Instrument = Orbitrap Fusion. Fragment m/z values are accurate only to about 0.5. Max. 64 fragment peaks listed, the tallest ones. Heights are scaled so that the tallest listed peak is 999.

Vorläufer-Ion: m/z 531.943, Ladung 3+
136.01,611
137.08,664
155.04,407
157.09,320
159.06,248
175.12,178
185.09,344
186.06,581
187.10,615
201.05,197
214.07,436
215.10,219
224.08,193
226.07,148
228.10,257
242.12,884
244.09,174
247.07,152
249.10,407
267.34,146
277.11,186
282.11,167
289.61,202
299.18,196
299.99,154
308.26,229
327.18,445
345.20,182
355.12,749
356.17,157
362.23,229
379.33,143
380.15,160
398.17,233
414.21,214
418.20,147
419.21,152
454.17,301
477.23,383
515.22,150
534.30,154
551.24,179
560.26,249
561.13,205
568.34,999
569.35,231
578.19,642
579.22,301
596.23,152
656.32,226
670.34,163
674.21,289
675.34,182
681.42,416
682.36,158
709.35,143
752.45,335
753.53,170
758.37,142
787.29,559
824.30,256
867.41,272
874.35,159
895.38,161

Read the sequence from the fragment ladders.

The precursor ion (m/z 531.943, charge 3+) has a neutral mass of 1592.807 Da.

y ladder, starting at 19.018 for water plus a proton, read from the C-terminus:
y? 155.04: +136.02 = a gap that this step does not resolve
y? 242.12: +87.08 = S
y? 355.12: +113.00 = L/I
y? 454.17: +99.05 = V
y? 568.34: +114.17 = N
y? 681.42: +113.08 = L/I
y? 752.45: +71.03 = A
y? 867.41: +114.96 = D
The whole peptide (MH+) lies 726.40 above the last y ion, matching a gap that this step does not resolve

With a proton (1.007) as the starting point, the b ladder from the N-terminus reads:
b2 244.09: +243.08 = a gap, perhaps D + K/Q, or E + N, or G + W, or R + S
b? 380.15: +136.06 = a gap that this step does not resolve
b? 596.23: +216.08 = a gap, perhaps D + T, or E + S

Between the cleavages of b 596.23 and y 867.41, by the precursor mass: 131.18 = M

Together the steps give {243.08}{136.06}{216.08}MDALNVLS{136.02}, with each open stretch written as its mass. L stands for leucine or isoleucine, which have the same mass.

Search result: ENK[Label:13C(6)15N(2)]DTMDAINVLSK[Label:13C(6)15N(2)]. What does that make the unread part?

- EN: calculated 243.086, observed 243.08
- K[Label:13C(6)15N(2)]: calculated 136.109, observed 136.06
- DT: calculated 216.075, observed 216.08
- K[Label:13C(6)15N(2)]: calculated 136.109, observed 136.02
The whole peptide comes to 1592.805 Da, against 1592.807 measured.

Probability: 99%
Assignments:
ion	m/z
y(1)-H2O	137.08
y(1)	155.04
y(2)-H2O	224.08
b(2)-H2O	226.07
y(2)	242.12
b(2)	244.09
y(3)	355.12
y(3) 13C	356.17
b(3)	380.15
y(4)	454.17
y(5)-NH3	551.24
y(5)	568.34
y(5) 13C	569.35
b(5)-H2O	578.19
b(5)-H2O 13C	579.22
b(5)	596.23
y(6)	681.42
y(6) 13C	682.36
y(7)	752.45
y(7) 13C	753.53
b(7)-H2O	824.30
y(8)	867.41